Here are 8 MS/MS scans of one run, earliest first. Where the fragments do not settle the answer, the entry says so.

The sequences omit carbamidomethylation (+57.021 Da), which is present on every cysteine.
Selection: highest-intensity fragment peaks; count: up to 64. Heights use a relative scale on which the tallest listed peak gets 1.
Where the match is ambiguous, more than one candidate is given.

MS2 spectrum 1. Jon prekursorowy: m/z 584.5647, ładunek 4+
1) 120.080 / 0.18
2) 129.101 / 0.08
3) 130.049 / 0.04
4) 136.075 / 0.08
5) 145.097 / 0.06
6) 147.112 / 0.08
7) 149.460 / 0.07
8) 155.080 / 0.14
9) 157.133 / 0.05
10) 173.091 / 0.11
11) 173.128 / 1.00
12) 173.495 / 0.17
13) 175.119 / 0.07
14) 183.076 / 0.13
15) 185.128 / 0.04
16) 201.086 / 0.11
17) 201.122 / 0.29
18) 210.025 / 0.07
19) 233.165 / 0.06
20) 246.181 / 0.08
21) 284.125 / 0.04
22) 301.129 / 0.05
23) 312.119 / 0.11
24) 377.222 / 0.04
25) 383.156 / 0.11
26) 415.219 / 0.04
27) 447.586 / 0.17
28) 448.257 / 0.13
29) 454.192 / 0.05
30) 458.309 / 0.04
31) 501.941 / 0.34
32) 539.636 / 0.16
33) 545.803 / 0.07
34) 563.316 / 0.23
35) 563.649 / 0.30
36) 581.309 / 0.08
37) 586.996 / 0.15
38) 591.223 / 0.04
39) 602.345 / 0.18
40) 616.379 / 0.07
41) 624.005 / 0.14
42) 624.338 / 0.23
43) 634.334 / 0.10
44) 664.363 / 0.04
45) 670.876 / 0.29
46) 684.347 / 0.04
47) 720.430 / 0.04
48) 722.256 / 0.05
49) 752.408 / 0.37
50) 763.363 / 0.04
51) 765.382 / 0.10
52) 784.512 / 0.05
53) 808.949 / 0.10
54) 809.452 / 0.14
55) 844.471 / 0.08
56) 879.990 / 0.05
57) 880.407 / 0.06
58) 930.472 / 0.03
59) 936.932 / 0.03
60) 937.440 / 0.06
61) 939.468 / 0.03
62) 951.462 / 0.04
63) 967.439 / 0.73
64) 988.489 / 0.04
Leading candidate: none found

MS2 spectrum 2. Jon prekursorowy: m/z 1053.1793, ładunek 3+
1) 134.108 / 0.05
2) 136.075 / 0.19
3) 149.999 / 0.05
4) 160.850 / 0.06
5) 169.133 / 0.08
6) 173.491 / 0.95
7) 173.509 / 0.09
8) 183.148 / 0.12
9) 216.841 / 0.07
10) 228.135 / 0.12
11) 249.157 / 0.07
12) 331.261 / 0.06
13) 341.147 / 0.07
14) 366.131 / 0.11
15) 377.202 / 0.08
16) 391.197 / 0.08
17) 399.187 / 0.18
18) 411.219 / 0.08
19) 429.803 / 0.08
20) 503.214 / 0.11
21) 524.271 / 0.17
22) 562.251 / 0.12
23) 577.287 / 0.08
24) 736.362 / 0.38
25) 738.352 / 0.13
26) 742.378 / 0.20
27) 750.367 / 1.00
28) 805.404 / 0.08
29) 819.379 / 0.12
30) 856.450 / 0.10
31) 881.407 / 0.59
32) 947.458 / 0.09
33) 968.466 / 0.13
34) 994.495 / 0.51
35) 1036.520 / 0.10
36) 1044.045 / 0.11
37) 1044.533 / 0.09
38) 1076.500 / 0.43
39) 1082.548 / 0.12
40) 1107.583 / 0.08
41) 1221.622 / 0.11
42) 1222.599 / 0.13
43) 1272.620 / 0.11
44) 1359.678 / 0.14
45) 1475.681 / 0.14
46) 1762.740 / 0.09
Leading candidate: no confident match
Part of the spectrum fits: VVLHDGDPNEPVSDYINANIIMPEFETK/3 at m/z 1052.84, with 377.202: y3, 524.271: y4, 736.362: b7, 750.367: y6, 881.407: y7, 947.458: b9, 994.495: y8, 1076.500: b10, 1221.622: y10, 1272.620: b12

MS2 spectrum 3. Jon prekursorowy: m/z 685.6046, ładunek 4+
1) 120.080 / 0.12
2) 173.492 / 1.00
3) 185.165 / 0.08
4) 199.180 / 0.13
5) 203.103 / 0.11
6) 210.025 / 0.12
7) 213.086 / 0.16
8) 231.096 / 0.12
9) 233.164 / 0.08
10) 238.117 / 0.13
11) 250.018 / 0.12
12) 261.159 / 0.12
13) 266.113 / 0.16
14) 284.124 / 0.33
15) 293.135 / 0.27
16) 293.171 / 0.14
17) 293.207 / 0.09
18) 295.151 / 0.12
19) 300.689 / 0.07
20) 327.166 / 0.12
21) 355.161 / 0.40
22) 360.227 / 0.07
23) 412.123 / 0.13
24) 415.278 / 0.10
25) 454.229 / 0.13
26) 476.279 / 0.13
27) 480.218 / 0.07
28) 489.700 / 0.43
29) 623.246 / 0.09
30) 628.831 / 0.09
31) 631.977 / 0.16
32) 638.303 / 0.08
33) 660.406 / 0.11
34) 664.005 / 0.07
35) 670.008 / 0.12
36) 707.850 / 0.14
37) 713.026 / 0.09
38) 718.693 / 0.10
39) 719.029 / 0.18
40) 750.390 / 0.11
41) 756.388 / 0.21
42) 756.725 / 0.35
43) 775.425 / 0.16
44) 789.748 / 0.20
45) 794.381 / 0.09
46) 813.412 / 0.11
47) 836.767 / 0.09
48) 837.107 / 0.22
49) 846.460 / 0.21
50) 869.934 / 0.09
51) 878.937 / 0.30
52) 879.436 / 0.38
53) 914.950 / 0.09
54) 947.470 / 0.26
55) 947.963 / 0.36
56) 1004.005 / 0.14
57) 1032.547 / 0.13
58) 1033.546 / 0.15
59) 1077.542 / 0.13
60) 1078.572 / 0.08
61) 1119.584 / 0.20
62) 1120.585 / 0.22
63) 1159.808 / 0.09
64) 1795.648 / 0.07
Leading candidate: no confident match
Part of the spectrum fits: ETAAVIFLHGLGDTGHSWADALSTIR/4 at m/z 685.35, with 231.096: b2, 476.279: y4, 660.406: y6, 775.425: y7, 1032.547: y9, 1119.584: y10

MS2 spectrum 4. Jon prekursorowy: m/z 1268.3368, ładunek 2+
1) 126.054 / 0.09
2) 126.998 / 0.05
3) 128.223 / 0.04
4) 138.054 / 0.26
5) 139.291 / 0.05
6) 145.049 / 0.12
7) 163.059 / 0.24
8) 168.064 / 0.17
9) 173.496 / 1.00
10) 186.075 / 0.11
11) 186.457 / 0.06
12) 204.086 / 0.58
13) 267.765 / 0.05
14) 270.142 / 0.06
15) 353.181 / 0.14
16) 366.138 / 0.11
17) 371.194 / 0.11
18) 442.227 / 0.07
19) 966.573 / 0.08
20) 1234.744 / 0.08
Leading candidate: no confident match

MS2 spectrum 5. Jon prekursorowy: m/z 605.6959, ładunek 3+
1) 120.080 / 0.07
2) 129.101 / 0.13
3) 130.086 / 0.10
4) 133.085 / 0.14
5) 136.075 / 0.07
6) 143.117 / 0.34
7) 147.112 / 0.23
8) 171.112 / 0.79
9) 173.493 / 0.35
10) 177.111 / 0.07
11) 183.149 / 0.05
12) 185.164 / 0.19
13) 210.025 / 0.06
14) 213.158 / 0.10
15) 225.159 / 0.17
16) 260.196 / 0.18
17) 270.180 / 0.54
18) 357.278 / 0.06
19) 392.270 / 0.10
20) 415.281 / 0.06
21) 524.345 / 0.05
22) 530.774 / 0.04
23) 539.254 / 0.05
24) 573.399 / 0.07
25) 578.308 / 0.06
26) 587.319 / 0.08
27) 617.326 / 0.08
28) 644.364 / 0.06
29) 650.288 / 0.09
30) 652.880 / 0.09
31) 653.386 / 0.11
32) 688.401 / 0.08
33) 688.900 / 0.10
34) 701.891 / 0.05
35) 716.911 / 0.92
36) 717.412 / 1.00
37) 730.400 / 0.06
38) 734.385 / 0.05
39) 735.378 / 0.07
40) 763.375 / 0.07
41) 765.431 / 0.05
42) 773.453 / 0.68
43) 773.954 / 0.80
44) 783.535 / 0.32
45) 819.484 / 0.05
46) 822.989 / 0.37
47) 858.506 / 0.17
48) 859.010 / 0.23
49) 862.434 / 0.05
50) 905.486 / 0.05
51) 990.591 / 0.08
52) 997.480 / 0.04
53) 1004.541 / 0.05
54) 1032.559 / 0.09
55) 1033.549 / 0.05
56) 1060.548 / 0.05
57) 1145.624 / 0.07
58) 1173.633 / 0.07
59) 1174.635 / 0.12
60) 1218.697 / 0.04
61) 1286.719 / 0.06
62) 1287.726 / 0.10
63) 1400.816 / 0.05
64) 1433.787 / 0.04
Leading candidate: none found

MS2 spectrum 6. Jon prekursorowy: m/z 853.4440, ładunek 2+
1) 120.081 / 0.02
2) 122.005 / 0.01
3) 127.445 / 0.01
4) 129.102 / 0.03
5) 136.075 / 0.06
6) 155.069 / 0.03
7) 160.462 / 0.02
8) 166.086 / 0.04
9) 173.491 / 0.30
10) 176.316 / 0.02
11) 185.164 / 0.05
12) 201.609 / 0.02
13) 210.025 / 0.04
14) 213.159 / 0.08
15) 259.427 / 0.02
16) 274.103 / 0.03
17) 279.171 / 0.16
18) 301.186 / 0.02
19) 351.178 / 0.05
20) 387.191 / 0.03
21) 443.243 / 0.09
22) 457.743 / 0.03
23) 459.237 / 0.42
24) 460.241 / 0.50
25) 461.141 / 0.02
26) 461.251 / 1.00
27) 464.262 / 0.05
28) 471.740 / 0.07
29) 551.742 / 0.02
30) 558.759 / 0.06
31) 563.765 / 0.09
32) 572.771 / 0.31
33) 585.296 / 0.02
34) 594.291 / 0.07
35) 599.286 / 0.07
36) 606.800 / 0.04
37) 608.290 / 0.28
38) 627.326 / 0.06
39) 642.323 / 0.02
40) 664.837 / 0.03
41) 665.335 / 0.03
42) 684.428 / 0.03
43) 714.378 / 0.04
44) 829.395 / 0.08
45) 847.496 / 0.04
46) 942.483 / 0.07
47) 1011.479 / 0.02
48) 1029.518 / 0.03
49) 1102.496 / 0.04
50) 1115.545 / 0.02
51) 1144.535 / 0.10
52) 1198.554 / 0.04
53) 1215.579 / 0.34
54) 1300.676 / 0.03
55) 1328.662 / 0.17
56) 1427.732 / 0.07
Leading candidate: no confident match

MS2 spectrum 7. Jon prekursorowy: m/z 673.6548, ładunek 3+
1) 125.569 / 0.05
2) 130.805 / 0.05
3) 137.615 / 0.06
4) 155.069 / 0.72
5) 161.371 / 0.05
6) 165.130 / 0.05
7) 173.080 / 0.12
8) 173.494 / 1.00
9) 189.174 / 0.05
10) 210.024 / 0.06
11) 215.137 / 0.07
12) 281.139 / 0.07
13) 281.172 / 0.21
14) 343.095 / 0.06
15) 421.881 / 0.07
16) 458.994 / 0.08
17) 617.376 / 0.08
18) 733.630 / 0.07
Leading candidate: unknown

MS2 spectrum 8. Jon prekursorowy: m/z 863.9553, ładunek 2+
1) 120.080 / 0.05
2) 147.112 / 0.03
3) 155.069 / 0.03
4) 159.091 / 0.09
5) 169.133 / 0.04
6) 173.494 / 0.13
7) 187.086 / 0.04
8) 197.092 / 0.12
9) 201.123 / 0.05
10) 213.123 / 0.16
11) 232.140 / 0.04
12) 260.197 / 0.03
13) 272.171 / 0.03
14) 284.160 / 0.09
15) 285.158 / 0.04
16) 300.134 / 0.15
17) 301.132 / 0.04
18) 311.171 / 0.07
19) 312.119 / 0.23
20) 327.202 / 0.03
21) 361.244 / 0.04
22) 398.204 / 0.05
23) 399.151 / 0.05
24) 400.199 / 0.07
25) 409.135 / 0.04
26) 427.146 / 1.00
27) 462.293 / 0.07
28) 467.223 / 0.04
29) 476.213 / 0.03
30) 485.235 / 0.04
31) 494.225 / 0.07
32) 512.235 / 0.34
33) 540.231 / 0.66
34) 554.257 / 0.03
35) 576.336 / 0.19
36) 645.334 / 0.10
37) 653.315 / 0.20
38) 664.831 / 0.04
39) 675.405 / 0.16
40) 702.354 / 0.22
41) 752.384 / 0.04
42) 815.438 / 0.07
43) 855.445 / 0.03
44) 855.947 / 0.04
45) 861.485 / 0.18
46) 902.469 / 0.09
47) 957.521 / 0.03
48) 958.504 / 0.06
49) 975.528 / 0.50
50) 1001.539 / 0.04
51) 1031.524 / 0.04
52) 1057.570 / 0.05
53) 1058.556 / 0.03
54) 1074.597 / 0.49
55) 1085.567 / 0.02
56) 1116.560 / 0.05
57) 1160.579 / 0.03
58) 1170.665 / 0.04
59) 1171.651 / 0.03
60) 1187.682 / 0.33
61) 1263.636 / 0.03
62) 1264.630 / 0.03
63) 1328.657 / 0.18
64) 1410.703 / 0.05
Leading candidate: no reliable match

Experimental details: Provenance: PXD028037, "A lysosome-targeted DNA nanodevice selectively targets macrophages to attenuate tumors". The sample was taken from Mus musculus. The study asks why tumor-associated macrophages cross-present antigens poorly, linking this to hyperactive lysosomal cysteine protease activity, and tests a lysosome-targeted DNA nanodevice (E64-DNA) that inhibits these proteases in mouse tumor models. Proteomics compared whole-cell lysates of M1 and M2 bone marrow-derived macrophages and sorted M1-like and M2-like tumor-associated macrophages. Digest: trypsin. Acquired on Orbitrap Fusion Lumos with HCD.